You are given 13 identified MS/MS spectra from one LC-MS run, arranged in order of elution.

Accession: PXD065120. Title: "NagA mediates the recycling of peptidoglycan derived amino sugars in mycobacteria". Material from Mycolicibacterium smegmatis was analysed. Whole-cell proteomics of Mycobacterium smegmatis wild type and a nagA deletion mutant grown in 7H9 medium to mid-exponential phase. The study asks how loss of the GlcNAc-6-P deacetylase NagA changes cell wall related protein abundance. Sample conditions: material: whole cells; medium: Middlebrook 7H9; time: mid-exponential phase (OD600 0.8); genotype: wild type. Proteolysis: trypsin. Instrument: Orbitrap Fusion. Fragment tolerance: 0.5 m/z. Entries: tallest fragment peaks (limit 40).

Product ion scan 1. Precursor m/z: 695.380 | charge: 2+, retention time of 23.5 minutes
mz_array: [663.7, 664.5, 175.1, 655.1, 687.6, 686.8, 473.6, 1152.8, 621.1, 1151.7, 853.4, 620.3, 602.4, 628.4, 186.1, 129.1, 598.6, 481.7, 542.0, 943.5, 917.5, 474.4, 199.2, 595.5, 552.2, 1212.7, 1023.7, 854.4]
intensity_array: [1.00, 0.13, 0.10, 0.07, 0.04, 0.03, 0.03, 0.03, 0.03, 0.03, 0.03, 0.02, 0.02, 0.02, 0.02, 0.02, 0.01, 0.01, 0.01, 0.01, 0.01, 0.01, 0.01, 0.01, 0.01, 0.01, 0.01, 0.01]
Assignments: 175.1 y1 | 199.2 a2 | 473.6 y4 | 474.4 y4 isotope | 602.4 y5 | 917.5 b7
Suggested sequence: LLRM[Oxidation]EEELGKR
Confidence in the match: 90%

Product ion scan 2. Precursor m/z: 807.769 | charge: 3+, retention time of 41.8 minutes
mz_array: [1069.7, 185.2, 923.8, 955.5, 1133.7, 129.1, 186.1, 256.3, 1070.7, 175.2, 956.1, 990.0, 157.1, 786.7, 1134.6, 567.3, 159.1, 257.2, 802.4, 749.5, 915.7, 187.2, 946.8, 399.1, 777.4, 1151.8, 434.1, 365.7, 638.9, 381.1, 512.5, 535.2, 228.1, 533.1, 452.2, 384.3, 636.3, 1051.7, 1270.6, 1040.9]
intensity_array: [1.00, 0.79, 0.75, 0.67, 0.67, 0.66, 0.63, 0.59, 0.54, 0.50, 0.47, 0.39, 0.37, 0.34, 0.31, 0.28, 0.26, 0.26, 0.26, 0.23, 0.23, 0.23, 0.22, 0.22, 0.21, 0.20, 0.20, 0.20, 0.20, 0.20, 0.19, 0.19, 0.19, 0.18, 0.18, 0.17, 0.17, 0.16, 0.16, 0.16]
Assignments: 157.1 a2 or y1-H2O | 175.2 y1 | 185.2 b2 | 228.1 a3 | 256.3 b3 | 384.3 b5 | 434.1 y7++ | 512.5 b6 | 567.3 y10++ or b13-H2O++ | 946.8 y18-H2O++ | 955.5 y18++ | 1133.7 y10 | 1134.6 y10 isotope | 1151.8 b13 | 1270.6 y11
Suggested sequence: LAAAGKPTISVAAHPGLSNTELM[Oxidation]R
Confidence in the match: 90%

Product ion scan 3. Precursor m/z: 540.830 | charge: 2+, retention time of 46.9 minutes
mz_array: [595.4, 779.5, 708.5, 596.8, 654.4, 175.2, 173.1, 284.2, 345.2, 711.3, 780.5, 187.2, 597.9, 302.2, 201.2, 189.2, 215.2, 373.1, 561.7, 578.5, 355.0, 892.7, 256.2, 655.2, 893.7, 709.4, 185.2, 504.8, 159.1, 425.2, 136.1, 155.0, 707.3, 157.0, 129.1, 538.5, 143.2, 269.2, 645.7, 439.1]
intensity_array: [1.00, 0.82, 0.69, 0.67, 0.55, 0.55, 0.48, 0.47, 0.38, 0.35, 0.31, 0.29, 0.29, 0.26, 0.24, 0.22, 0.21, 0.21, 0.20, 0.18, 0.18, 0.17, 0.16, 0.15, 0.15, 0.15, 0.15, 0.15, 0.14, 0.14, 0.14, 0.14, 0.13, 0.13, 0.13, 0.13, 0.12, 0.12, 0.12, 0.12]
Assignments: 175.2 y1 | 189.2 b2 | 284.2 b3-H2O | 302.2 b3 | 425.2 y3 | 538.5 y4 | 595.4 y5 | 708.5 y6 | 709.4 y6 isotope | 779.5 y7 | 780.5 y7 isotope | 892.7 y8
Suggested sequence: STIALGILHR
Confidence in the match: 99%

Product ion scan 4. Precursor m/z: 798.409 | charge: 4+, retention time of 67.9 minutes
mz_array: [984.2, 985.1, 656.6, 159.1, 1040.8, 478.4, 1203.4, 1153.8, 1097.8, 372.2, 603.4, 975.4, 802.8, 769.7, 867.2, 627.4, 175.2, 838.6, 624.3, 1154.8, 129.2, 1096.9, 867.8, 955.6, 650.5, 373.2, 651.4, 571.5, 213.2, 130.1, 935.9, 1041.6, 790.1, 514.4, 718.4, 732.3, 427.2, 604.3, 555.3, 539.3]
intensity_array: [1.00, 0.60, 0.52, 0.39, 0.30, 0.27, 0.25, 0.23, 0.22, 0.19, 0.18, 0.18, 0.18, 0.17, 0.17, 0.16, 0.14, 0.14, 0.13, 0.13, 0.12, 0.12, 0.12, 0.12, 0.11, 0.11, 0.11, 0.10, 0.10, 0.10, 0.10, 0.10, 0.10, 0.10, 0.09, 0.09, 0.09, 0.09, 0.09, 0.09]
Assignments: 159.1 imm. W | 175.2 y1 | 372.2 b3 | 478.4 y8++ | 555.3 b5-NH3 or y4-H2O | 624.3 y17+++ | 656.6 y18+++ or b18+++ | 769.7 y21+++ or y14++ | 802.8 y22+++ | 838.6 y15++ | 867.2 y16++ | 955.6 y8 | 984.2 y18++ or b18++ | 1040.8 y19++ | 1096.9 y20++ | 1153.8 y21++ | 1203.4 y22++
Suggested sequence: WGQLSDVVLLLPHGHEGQGPDHTSGRIER
Confidence in the match: 90%

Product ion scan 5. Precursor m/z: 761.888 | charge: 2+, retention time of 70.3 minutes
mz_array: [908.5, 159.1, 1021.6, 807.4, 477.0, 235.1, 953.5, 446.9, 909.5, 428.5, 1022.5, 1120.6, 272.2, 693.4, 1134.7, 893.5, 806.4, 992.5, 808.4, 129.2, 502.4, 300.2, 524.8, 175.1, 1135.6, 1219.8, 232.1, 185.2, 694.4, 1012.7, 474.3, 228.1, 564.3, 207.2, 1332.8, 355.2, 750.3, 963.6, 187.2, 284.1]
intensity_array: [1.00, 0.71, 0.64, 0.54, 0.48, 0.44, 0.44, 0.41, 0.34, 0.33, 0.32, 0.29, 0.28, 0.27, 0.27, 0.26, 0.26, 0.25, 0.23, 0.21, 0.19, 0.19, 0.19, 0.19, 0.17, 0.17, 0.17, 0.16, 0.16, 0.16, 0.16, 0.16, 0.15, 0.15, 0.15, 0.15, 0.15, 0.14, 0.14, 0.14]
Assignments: 159.1 imm. W | 175.1 y1 or a2 | 185.2 b2-H2O | 232.1 y2 | 474.3 a4 | 502.4 b4 | 750.3 y7 | 807.4 y8 | 808.4 y8 isotope | 908.5 y9 | 909.5 y9 isotope | 992.5 a9 | 1021.6 y10 | 1022.5 y10 isotope | 1134.7 y11 | 1135.6 y11 isotope
Suggested sequence: TTWLITGC[Carbamidomethyl]STGIGR
Confidence in the match: 99%

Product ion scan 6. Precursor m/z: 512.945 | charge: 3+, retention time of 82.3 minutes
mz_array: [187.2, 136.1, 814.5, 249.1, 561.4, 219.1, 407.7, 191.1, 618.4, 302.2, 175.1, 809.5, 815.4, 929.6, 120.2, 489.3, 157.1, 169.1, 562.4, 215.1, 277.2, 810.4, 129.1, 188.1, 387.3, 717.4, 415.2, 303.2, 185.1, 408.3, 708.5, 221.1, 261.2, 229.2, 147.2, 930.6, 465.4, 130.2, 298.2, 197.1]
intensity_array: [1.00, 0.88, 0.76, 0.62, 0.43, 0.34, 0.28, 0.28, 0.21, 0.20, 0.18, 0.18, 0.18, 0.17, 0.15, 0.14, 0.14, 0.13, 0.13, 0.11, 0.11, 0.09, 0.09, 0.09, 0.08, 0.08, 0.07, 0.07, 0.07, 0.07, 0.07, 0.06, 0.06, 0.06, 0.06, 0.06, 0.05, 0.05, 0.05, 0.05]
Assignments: 120.2 imm. F | 136.1 imm. Y | 157.1 y1-H2O | 175.1 y1 | 249.1 a2 | 277.2 b2 | 407.7 y6++ | 465.4 y7++ | 489.3 y3 | 618.4 y4 | 717.4 y5 | 814.5 y6 | 815.4 y6 isotope | 929.6 y7 | 930.6 y7 isotope
Suggested sequence: YIFAIDPVEWKR
Confidence in the match: 99%

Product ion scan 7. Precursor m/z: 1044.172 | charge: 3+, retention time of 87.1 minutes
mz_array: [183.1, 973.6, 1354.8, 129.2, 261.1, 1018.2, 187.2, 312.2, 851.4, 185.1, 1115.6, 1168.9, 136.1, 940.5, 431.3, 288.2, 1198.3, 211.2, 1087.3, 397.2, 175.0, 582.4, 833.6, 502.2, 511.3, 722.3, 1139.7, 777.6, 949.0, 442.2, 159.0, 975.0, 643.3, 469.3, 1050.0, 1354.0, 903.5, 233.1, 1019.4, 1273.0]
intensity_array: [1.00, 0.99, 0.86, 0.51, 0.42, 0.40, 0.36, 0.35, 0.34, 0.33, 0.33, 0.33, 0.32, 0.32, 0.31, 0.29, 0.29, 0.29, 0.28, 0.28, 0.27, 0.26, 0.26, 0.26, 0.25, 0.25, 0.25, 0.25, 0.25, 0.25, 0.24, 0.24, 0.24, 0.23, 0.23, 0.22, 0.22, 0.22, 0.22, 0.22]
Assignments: 136.1 imm. Y | 159.0 imm. W | 261.1 y2 | 312.2 b3 | 397.2 a4 | 431.3 y4 | 502.2 y5 | 511.3 a6 | 851.4 y7 | 1018.2 y18++ | 1354.0 y25++
Suggested sequence: VDPIGGAADYHRWPVTDGGDSIYWAGLNK
Confidence in the match: 90%

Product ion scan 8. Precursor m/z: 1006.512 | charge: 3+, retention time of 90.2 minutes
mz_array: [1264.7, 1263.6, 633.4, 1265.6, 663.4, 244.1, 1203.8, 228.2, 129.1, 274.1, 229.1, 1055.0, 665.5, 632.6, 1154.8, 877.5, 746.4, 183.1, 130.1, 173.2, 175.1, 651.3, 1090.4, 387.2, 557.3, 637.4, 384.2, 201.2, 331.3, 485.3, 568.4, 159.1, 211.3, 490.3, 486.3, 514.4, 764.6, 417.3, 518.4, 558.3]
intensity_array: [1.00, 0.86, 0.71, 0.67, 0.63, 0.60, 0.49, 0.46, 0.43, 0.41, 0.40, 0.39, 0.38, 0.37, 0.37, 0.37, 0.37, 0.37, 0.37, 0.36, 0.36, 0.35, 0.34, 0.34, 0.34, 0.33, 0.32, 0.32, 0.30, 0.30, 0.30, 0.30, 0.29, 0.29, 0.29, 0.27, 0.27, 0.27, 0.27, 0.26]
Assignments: 159.1 imm. W | 175.1 y1 | 228.2 b2 | 274.1 y2 | 514.4 b5 | 568.4 y15-H2O+++ | 632.6 y11++ | 663.4 y5 | 877.5 y7 | 1263.6 y11
Suggested sequence: LNNGDVVQAWTVTDLKPSSDTIPYEVR
Confidence in the match: 90%

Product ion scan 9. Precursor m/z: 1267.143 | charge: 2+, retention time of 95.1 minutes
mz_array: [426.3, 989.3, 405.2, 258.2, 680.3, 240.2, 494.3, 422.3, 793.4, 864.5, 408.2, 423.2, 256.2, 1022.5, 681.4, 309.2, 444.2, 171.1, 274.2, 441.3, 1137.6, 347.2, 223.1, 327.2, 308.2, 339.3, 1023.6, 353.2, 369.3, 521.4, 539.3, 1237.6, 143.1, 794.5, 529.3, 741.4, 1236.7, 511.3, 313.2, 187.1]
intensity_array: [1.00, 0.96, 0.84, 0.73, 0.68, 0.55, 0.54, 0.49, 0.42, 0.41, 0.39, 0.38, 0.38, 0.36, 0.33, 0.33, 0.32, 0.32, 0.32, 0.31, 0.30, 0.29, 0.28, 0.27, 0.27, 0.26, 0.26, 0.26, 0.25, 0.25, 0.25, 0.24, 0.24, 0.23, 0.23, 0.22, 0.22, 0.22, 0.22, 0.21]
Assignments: 143.1 a2 | 171.1 b2 | 240.2 b3-H2O | 258.2 b3 | 339.3 b4-H2O | 347.2 y3 | 426.3 b5-H2O | 444.2 b5 | 494.3 y4 | 529.3 a6 | 539.3 b6-H2O | 680.3 y6 | 681.4 y6 isotope | 741.4 b8 | 793.4 y7 | 864.5 y8 | 989.3 y22++ | 1022.5 y10 | 1023.6 y10 isotope | 1137.6 y11 | 1236.7 y12
Suggested sequence: GISVSLPSAGGASGGVVDSAALGEFAEK
Confidence in the match: 90%

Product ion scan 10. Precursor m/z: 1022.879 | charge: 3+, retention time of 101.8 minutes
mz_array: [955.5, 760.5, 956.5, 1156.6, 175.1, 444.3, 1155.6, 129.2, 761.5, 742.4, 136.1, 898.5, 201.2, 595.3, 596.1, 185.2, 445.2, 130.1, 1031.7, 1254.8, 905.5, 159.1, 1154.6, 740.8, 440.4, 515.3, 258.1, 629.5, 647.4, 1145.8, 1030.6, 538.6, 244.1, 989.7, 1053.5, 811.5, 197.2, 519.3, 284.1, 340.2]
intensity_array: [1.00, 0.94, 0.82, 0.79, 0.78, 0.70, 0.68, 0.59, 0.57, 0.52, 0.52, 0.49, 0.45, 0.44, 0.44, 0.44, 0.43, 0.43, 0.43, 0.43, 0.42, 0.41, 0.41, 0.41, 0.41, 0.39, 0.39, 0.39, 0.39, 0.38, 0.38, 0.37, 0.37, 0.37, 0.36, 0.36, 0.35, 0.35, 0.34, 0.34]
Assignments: 136.1 imm. Y | 175.1 y1 | 647.4 b5 | 742.4 y6 | 760.5 b6 | 761.5 b6 isotope | 898.5 y8 | 955.5 y9 | 1155.6 y11 | 1156.6 b10 | 1254.8 y12
Suggested sequence: KLEYLIPDALAQGADTLVSIGGVQSNHTR
Confidence in the match: 90%

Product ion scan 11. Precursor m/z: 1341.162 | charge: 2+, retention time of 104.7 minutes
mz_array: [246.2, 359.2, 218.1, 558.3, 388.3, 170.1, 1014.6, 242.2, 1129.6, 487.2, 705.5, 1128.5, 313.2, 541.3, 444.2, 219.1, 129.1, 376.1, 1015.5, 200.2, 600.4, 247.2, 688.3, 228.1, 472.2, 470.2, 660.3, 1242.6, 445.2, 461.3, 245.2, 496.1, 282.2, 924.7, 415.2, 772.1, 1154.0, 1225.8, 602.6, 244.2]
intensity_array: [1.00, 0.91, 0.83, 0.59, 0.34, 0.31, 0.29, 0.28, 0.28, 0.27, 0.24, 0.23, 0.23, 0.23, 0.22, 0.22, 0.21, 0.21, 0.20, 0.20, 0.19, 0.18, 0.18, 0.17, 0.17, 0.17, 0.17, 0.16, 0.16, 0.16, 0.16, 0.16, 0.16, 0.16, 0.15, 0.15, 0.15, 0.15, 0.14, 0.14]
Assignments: 129.1 y1-H2O | 200.2 y2-H2O | 218.1 y2 or a2 | 228.1 b2-H2O | 246.2 b2 | 313.2 y3-H2O | 359.2 b3 | 388.3 y4 | 470.2 b4-NH3 | 487.2 b4 | 541.3 b5-NH3 | 558.3 b5 | 600.4 y6 | 688.3 b6-NH3 | 705.5 b6 | 1014.6 y11 | 1015.5 y11 isotope | 1128.5 y12
Suggested sequence: NMIQAFFLDMQTINGGGSRPDGIAK
Confidence in the match: 90%

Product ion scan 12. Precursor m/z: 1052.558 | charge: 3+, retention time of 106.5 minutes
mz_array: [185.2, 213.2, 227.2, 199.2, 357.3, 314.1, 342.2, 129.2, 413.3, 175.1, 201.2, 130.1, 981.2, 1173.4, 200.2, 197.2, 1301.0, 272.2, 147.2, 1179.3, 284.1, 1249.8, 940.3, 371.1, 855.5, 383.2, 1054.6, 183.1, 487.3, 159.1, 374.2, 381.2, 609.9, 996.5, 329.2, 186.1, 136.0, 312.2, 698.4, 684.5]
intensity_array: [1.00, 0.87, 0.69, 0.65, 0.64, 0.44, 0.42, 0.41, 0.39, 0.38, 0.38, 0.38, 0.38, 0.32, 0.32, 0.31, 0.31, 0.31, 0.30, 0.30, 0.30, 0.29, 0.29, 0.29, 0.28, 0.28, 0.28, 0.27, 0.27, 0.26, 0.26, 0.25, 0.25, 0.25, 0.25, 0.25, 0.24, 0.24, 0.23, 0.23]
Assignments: 129.2 y1-H2O | 147.2 y1 | 159.1 y3++ | 185.2 a2 | 213.2 b2 | 314.1 a3 | 342.2 b3 | 357.3 y4-NH3 | 374.2 y4 | 413.3 b4 | 487.3 y5 | 698.4 y15++ | 855.5 y9
Suggested sequence: VIEALDC[Carbamidomethyl]PVMHDDQHGTAIVVLAALLGAVK
Confidence in the match: 90%

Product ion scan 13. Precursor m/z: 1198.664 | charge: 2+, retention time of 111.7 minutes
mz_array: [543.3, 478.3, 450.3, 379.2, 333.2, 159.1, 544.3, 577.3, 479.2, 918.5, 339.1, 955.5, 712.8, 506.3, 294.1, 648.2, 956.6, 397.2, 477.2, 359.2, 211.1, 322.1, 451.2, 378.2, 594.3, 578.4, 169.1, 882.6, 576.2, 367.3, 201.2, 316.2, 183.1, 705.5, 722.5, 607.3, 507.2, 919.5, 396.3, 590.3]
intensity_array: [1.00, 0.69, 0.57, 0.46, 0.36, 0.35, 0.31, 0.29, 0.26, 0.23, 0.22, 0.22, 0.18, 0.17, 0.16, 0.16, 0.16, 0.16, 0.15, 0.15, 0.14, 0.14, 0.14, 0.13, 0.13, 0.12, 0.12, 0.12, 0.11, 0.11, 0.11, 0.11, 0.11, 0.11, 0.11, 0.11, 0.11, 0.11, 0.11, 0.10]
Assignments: 159.1 imm. W | 316.2 y2-NH3 | 322.1 b3-NH3 | 333.2 y2 | 339.1 b3 | 378.2 b4-H2O | 379.2 b4-NH3 | 396.3 b4 | 477.2 b5-H2O | 478.3 b5-NH3 | 479.2 b5-NH3 isotope | 543.3 y4 | 544.3 y4 isotope | 577.3 b6-NH3 | 578.4 b6-NH3 isotope | 594.3 b6 | 705.5 b8-NH3 | 722.5 b8 | 918.5 b10-H2O | 955.5 y8 | 956.6 y8 isotope
Suggested sequence: QPLGVVAGITPFNFPAMIPLWK
Confidence in the match: 90%